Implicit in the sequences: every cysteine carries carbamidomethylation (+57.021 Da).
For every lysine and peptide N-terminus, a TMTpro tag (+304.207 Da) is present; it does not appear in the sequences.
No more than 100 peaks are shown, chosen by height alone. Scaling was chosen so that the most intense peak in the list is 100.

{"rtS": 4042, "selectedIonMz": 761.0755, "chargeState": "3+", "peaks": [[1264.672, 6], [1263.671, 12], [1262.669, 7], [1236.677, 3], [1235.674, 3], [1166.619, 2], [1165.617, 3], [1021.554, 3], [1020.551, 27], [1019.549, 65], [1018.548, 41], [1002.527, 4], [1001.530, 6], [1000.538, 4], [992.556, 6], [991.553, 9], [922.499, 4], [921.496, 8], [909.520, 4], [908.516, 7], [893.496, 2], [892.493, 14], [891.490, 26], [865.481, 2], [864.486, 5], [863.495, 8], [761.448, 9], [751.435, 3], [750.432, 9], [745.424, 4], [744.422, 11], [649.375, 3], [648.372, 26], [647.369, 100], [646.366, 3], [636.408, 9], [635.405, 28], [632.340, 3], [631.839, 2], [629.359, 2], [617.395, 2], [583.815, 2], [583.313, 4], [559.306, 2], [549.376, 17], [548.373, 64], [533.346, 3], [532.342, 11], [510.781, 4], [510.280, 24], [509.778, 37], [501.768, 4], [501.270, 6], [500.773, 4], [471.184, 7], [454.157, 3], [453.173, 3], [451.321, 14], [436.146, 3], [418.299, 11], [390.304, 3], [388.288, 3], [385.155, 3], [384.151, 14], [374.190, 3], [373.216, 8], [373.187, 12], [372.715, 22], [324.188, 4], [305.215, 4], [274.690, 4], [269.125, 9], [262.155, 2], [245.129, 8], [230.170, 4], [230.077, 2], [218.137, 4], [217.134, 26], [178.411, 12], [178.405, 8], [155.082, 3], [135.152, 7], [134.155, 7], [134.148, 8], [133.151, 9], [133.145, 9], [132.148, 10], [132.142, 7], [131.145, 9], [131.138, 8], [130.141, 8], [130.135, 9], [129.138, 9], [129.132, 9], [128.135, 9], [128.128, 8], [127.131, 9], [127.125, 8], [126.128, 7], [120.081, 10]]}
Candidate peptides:
#1 LNDPFQPFPGNDSPK 0.99
Theoretical neutral mass: 2280.2036 Da
Precursor error: +0.5 ppm
Explained intensity: 90%
Bonds covered: 13 of 14
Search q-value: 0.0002
From protein: Epidermal growth factor receptor substrate 15 (EPS15, P42566)
Protein positions: 802-816
Protein's organism: Homo sapiens
Measured neutral mass: 2280.205 Da
Fragment matches:
b3: 647.369
b6: 1019.549
y2: 548.373
y7: 1018.548
y7(2+): 509.778
y3: 635.405
b6 iso1: 1020.551
b3 iso1: 648.372
PF-CO internal: 217.134
b5: 891.490
y7(2+) iso1: 510.280
y2 iso1: 549.376
y1: 451.321
PGND internal: 384.151
b5 iso1: 892.493
PFQ internal: 373.187
b8: 1263.671
b2: 532.342
b4: 744.422
b1: 418.299
imm(F): 120.081
reporter: 132.148
reporter: 131.145
PGN internal: 269.125
reporter: 128.135
a6: 991.553
reporter: 129.138
reporter: 130.135
reporter: 129.132
reporter: 133.145
reporter: 133.151
reporter: 127.131
y3 iso1: 636.408
y4: 750.432
reporter: 134.148
y6: 921.496
reporter: 128.128
reporter: 130.141
reporter: 131.138
a5: 863.495
reporter: 127.125
PF internal: 245.129
reporter: 126.128
reporter: 135.152
reporter: 132.142
y9: 1262.669
PGNDS internal: 471.184
reporter: 134.155
b8 iso1: 1264.672
a6 iso1: 992.556
y7-NH3(2+): 501.270
b6-H2O: 1001.530
cleaved tag: 305.215
y7-H2O(2+): 500.773
b4 iso1: 745.424
y2(2+): 274.690
PF-CO internal iso1: 218.137
y7-H2O: 1000.538
b6-H2O iso1: 1002.527
y8(2+): 583.313
y7(2+) iso2: 510.781
y7-NH3(2+) iso1: 501.768
y6 iso1: 922.499
b6 iso2: 1021.554
y4 iso1: 751.435
PFQ internal iso1: 374.190
PG internal: 155.082
y8: 1165.617
a8: 1235.674
a8 iso1: 1236.677
b3 iso2: 649.375
PGND internal iso1: 385.155
b2 iso1: 533.346
y9(2+) iso1: 632.340
a1: 390.304
ND internal: 230.077
y3-H2O: 617.395
y8 iso1: 1166.619
y8(2+) iso1: 583.815
b3-H2O: 629.359
y9(2+): 631.839
b5 iso2: 893.496

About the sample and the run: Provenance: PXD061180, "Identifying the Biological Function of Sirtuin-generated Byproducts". Source organism: Homo sapiens. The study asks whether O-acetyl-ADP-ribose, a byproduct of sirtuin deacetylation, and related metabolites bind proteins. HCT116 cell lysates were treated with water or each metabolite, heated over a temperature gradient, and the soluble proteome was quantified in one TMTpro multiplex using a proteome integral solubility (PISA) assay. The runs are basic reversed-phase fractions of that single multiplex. The sample: strain: HCT116; material: cell lysate; extract: soluble fraction after 48-58 °C heat gradient; multiplexed treatments: water control, O-acetyl-ADP-ribose, ADP-ribose, nicotinamide, NAD, AMP (1 mM each). Peptides were produced with trypsin as the protease. The spectra come from Orbitrap Fusion Lumos, and fragmentation was by HCD.